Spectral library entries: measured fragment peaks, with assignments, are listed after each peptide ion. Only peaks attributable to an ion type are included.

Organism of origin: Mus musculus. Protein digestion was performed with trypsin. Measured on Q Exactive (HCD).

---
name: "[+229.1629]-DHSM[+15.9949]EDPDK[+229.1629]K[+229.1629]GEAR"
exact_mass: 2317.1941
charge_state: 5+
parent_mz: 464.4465
ions:
- [102.055, 7, "imm. E"]
- [110.072, 37, "imm. H"]
- [158.093, 5, "y1-NH3+"]
- [175.119, 21, "y1+"]
- [213.087, 5, "internal DP"]
- [230.170, 47, "cleaved tag"]
- [241.632, 30, "b2++"]
- [246.156, 58, "y2+"]
- [276.142, 24, "b3-H2O++"]
- [285.148, 19, "b3++"]
- [345.197, 64, "b1+"]
- [382.917, 25, "y6+++"]
- [453.610, 100, "y8+++"]
- [454.258, 7, "a2+"]
- [482.256, 32, "b2+"]
- [534.967, 5, "y10+++"]
- [569.286, 6, "b3+"]
Conf.: 0.99

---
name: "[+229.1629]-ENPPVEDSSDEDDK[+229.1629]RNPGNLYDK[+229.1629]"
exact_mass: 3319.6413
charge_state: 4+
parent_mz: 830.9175
ions:
- [230.170, 99, "cleaved tag"]
- [269.124, 6, "internal NPG"]
- [331.218, 19, "a1+"]
- [359.213, 42, "b1+"]
- [376.276, 100, "y1+"]
- [445.261, 19, "a2+"]
- [456.230, 9, "b2-NH3+"]
- [473.256, 95, "b2+"]
- [491.303, 24, "y2+"]
- [538.250, 12, "internal PPVED"]
- [554.995, 64, "y10+++"]
- [555.329, 77, "y10+++ M+1"]
- [570.311, 10, "b3+"]
- [593.338, 22, "y11+++"]
- [593.672, 27, "y11+++ M+1"]
- [631.680, 6, "y12+++"]
- [644.353, 12, "y9-H2O++"]
- [653.361, 9, "y9++"]
- [654.366, 27, "y3+"]
- [674.694, 23, "y13+++"]
- [762.700, 6, "b16+++"]
- [766.433, 13, "b5+"]
- [767.453, 10, "y4+"]
- [771.057, 13, "y16+++"]
- [826.415, 10, "p-H2O++++"]
- [826.664, 6, "p-NH3++++"]
- [826.912, 12, "p-NH3++++ M+1"]
- [852.070, 5, "b19+++"]
- [895.468, 10, "b6+"]
- [917.786, 8, "y20+++"]
- [938.516, 5, "y6+"]
- [950.137, 12, "y21+++"]
- [982.467, 9, "b22+++"]
- [1010.500, 22, "b7+"]
- [1035.571, 13, "y7+"]
- [1299.594, 9, "b10+"]
- [1658.681, 5, "b13+"]
- [1659.698, 6, "b13+ M+1"]
Conf.: 0.99

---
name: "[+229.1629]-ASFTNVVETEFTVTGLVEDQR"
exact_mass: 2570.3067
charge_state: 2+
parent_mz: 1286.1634
ions:
- [112.087, 3, "imm. R-NH3"]
- [120.081, 7, "imm. F"]
- [158.093, 3, "y1-NH3+"]
- [175.119, 18, "y1+"]
- [230.170, 56, "cleaved tag"]
- [273.213, 20, "a1+"]
- [285.167, 4, "y2-H2O+"]
- [286.151, 15, "y2-NH3+"]
- [301.208, 35, "b1+"]
- [303.178, 100, "y2+"]
- [360.245, 14, "a2+"]
- [388.240, 30, "b2+"]
- [507.314, 14, "a3+"]
- [535.309, 15, "b3+"]
- [608.363, 3, "a4+"]
- [618.346, 3, "b4-H2O+"]
- [636.359, 15, "b4+"]
- [646.315, 3, "y5+"]
- [722.402, 9, "a5+"]
- [732.386, 4, "b5-H2O+"]
- [750.398, 37, "b5+"]
- [816.420, 3, "y7+"]
- [821.472, 11, "a6+"]
- [849.466, 19, "b6+"]
- [917.465, 2, "y8+"]
- [918.476, 2, "y8+ M+1"]
- [948.535, 16, "b7+"]
- [1077.577, 7, "b8+"]
- [1264.652, 3, "y11+"]
- [1307.658, 3, "b10+"]
- [1623.785, 3, "y14+"]
Conf.: 0.99

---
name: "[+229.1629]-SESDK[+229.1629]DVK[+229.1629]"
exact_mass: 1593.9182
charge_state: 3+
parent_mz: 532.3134
ions:
- [230.170, 100, "cleaved tag"]
- [317.202, 13, "b1+"]
- [376.275, 32, "y1+"]
- [446.245, 15, "b2+"]
- [474.318, 35, "y4++"]
- [475.345, 47, "y2+"]
- [560.798, 29, "b6++"]
- [575.349, 7, "y6++"]
- [590.373, 8, "y3+"]
- [648.304, 36, "b4+"]
Conf.: 0.99

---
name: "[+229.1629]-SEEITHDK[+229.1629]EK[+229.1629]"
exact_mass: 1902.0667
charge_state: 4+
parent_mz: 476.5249
ions:
- [102.055, 20, "imm. E"]
- [110.072, 86, "imm. H"]
- [230.171, 67, "cleaved tag"]
- [244.154, 21, "y2-H2O++"]
- [317.205, 13, "b1+"]
- [372.226, 23, "y5+++"]
- [376.276, 25, "y1+"]
- [418.250, 11, "a2+"]
- [431.792, 47, "y3++"]
- [446.245, 44, "b2+"]
- [489.306, 75, "y4++"]
- [505.320, 13, "y2+"]
- [547.294, 24, "a3+"]
- [557.835, 38, "y5++"]
- [575.288, 100, "b3+"]
- [608.359, 21, "y6++"]
- [688.371, 23, "b4+"]
- [789.420, 11, "b5+"]
Conf.: 0.99